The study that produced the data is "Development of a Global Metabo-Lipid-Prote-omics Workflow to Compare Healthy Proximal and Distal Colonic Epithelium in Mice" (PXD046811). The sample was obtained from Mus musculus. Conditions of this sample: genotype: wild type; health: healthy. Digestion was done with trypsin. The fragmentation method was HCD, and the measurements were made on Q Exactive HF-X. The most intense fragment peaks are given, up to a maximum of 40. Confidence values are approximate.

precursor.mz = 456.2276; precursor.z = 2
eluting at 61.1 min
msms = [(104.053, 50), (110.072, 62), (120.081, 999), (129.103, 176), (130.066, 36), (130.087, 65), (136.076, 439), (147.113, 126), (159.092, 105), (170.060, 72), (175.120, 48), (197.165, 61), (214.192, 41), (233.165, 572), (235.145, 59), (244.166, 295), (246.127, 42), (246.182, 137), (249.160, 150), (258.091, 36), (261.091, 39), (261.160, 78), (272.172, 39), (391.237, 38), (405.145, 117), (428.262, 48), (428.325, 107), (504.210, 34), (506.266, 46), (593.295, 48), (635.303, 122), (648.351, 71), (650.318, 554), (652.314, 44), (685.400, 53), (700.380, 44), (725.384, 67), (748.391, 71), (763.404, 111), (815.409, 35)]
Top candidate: YLEDFPK
Match confidence: near certain
Chemical formula: C44H62N8O13; Monoisotopic mass: 910.4436 Da; Matched intensity: 47%; Cleavages seen: 6 of 6; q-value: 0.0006; Protein: Small ribosomal subunit protein mS31 (Mrps31, Q61733); Residues: 326-332; Protein's organism: Mus musculus; Measured neutral mass: 910.441 Da
Matched peaks:
  120.081 imm(F)
  129.103 y1-H2O
  130.087 y1-NH3
  136.076 imm(Y)
  147.113 y1
  244.166 y2
  249.160 a2
  391.237 y3
  506.266 y4
  635.303 y5
  748.391 y6